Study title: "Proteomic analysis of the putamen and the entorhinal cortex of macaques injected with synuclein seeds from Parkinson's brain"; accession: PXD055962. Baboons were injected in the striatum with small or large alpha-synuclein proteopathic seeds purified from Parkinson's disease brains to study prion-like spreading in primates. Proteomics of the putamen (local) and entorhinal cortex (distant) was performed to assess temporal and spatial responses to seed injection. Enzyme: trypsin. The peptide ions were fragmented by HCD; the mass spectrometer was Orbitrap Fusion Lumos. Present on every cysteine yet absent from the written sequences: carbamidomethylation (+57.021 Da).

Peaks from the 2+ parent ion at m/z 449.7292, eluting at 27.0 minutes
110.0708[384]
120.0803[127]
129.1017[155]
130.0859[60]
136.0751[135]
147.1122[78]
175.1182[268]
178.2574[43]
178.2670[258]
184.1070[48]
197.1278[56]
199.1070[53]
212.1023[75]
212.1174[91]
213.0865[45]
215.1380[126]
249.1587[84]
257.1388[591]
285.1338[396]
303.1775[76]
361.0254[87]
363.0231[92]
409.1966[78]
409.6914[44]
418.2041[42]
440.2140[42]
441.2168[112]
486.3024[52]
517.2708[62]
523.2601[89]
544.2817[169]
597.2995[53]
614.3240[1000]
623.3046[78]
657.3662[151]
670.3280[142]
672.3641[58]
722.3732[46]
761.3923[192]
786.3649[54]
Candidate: HFPNIDR 98%
Modifications: none
Formula: C40H59N13O11
Share of listed intensity explained: 58%
Bonds covered: 4 of 6
Precursor neutral mass: 897.444 Da
Residues the ladder does not order: N4-D6
Assigned peaks:
imm. H 110.0708
imm. F 120.0803
y(1)+ 175.1182
internal-PN-CO 184.1070
internal-PN 212.1023
a(2)+ 257.1388
b(2)+ 285.1338
internal-PNID 440.2140
parent-NH3++ 441.2168
y(4)+ 517.2708
y(5)-NH3+ 597.2995
y(5)+ 614.3240
y(6)+ 761.3923